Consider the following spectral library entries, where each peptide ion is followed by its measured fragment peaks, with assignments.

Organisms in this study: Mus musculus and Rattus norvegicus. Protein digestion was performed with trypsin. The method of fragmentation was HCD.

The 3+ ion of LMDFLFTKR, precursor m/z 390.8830
104.053 244 imm. M
110.071 58
120.081 501 imm. F
124.112 65
129.102 103
136.075 116
149.023 999
167.034 206
169.117 24
169.133 719
174.057 34
175.119 287 y1
201.069 72
201.122 66
217.099 40
217.136 340 a2
219.080 82 internal MD-CO
229.117 50
233.165 174 internal FL-CO
235.107 517 internal DF-CO
238.609 35
244.085 37
245.130 49 b2
246.324 33
247.074 243 internal MD
261.159 54 internal FL
263.103 234 internal DF
263.133 54
276.166 60 y4^2
302.383 230
303.214 95 y2
332.709 112 y5^2
360.160 47 b3
376.183 82 internal DFL
394.142 147 internal MDF
404.260 297 y3
406.244 144 y6^2
454.757 37 y7-H2O^2
463.757 162 y7^2
529.277 77 y8^2
534.304 66 y4-NH3
551.328 841 y4
629.290 75
664.411 527 y5
743.383 91
811.479 247 y6
926.502 232 y7
Match probability: 99%

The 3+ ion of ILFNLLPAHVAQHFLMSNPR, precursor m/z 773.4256
101.071 151 imm. Q
104.053 225 imm. M
110.071 515 imm. H
115.087 68
120.081 787 imm. F
129.102 645
130.086 196
136.076 552
143.117 73
147.113 334
157.134 167
159.077 82
159.091 239
169.098 81 internal PA
169.132 80
175.118 223 y1
185.128 105
187.144 198
197.128 115
199.180 560 a2
200.139 147 internal NL-CO
201.123 140
215.139 199
227.176 423 b2
228.134 150 internal NL
229.117 98
233.163 102
237.134 99 internal HV
242.148 74
260.104 150
262.118 262 internal FN
272.170 89 y2
302.381 682
306.154 109 internal PAH
325.189 140
331.178 187
359.172 108
375.204 395 internal LFN
405.219 77 internal PAHV
443.266 134
456.231 86 y4-NH3
460.291 102 a4
471.263 84 b4-NH3
473.242 159 y4
488.284 122 b4
514.261 73
515.257 100
522.283 86
547.300 89
561.288 78
584.326 108
604.289 207 y5
612.315 98
717.371 162 y6
718.866 120 y12^2
719.365 159 y12^2+i
741.380 116
752.414 121
754.389 125 y13^2
760.394 86
764.878 127
795.405 96
802.905 999 y14^2
817.432 148
859.451 363 y15^2
864.436 296 y7
874.421 115
885.456 120
890.450 88
915.991 132 y16^2
954.467 129
973.006 118 y17^2
973.486 115
975.519 118
976.504 98
989.524 134
1001.504 236 y8
1028.505 118
1046.548 220 y18^2
1047.037 209 y18^2+i
1055.552 139
1088.581 206
1129.563 147 y9
1187.663 158
1200.585 384 y10
1300.671 107
1604.803 98 y14
1605.821 128 y14+i
Match probability: 99%